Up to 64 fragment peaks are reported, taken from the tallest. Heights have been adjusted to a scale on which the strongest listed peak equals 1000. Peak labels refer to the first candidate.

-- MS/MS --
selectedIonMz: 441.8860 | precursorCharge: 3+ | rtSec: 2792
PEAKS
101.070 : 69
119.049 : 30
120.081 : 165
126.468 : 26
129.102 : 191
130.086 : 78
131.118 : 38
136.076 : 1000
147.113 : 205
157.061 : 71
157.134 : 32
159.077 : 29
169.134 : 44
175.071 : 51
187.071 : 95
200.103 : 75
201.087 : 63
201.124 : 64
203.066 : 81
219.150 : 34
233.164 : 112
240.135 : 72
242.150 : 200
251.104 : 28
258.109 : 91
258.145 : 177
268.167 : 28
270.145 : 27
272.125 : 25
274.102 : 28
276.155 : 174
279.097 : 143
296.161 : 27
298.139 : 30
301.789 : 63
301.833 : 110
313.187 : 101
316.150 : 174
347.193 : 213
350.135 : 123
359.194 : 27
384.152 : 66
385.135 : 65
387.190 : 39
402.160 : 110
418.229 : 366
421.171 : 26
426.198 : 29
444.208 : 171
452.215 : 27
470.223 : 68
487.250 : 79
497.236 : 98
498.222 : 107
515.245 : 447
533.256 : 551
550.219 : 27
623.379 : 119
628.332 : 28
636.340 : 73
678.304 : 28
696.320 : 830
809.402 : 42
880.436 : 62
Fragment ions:
  147.113 y1
  276.155 y2
  347.193 y3
  418.229 y4
  533.256 y5
  696.320 y6
  809.402 y7
  880.436 y8
  203.066 b2
  316.150 b3
  444.208 b4
  515.245 b5
  628.332 b6
  129.102 y1-H2O
  130.086 y1-NH3
  258.145 y2-H2O
  678.304 y6-H2O
  298.139 b3-H2O
  426.198 b4-H2O
  497.236 b5-H2O
  498.222 b5-NH3
  175.071 a2
  487.250 a5
  159.077 int DA-CO
  187.071 int DA
  200.103 int QA
  201.087 int AE
  242.150 int IQ
  251.104 int YD-CO
  258.109 int DAA
  272.125 int AAE
  279.097 int YD
  313.187 int IQA
  350.135 int YDA
  421.171 int YDAA
  101.070 Q immonium
  136.076 Y immonium
Rank 1: SDIQALYDAAEK
Chance of being right: 99%
Modifications: none
Matched intensity: 80%
Order taken from the database: S1-D2

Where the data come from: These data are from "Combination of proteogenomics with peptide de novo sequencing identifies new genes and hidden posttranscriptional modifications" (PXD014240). The sample was taken from Sordaria macrospora. Experimental condition: strain: R19027 (wild type); genotype: wild type; genome: PRJNA391581; material: mycelium; time: 7 days; medium: BMM liquid medium; method: trypsin digestion, pH 8. Protein digestion was performed with trypsin.